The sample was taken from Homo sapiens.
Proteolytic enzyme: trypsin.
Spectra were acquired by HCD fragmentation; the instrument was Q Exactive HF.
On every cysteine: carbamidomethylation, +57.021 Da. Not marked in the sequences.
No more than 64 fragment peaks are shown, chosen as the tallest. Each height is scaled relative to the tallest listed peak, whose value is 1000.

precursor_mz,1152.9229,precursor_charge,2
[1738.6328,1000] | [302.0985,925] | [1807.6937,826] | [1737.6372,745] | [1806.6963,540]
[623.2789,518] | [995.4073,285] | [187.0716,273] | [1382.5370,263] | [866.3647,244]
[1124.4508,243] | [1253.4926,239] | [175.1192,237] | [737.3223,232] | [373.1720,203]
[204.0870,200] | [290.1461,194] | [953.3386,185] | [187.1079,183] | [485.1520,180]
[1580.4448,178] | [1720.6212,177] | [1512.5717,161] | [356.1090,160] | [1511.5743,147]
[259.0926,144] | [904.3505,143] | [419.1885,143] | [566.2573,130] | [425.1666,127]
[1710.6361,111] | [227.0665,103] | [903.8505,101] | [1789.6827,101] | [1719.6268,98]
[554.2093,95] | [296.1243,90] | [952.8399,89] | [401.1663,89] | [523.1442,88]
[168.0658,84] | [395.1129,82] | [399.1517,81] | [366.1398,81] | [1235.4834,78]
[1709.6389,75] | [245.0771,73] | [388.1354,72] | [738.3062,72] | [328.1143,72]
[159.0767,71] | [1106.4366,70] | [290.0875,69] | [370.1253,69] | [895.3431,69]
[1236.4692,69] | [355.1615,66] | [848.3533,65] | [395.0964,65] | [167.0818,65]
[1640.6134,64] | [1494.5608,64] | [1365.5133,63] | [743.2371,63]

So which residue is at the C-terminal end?
Residue: arginine (R).

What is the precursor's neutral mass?
Using (m/z − 1.00728) × 2, the mass is 2303.831 Da.

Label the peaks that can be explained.
175.1192 [y1 +R]; 290.1461 [y2 +D]; 419.1885 [y3 +E]; 566.2573 [y4 +F]; 623.2789 [y5 +G]; 737.3223 [y6 +N]; 866.3647 [y7 +E]; 995.4073 [y8 +E]; 1124.4508 [y9 +E]; 1253.4926 [y10 +E]; 1382.5370 [y11 +E]; 1511.5743 [y12 +E]; 1640.6134 [y13 +E]; 952.8399 [y15++ +PS(+79.97)]; 187.0716 [b2 +GE]; 302.0985 [b3 +D]; 401.1663 [b4 +V]; 848.3533 [y7-H2O]; 1106.4366 [y9-H2O]; 1235.4834 [y10-H2O]; 1236.4692 [y10-NH3]; 1365.5133 [y11-NH3]; 1494.5608 [y12-NH3]; 1709.6389 [y14-H3PO4]; 1806.6963 [y15-H3PO4]; 903.8505 [y15-H3PO4++]; 159.0767 [a2]; 373.1720 [a4]; 227.0665 [int. ED-H2O]; 245.0771 [int. ED]; 259.0926 [int. EE]; 370.1253 [int. EEE-H2O]; 388.1354 [int. EEE]; 523.1442 [int. PS(+79.97)EE]; 904.3505 [y15-H3PO4++ M+1]; 953.3386 [y15++ M+1]; 1512.5717 [y12 M+1]; 1710.6361 [y14-H3PO4 M+1]; 1807.6937 [y15-H3PO4 M+1]

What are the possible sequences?
GEDVPS(+79.97)EEEEEEENGFEDR (prob. 0.99)

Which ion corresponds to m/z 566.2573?
At m/z 566.2573 the ion is y4, which denotes the last 4 residues (FEDR), charge 1+.

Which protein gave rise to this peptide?
RNA-binding protein NOB1 (NOB1, Q9ULX3), residues 179 to 197.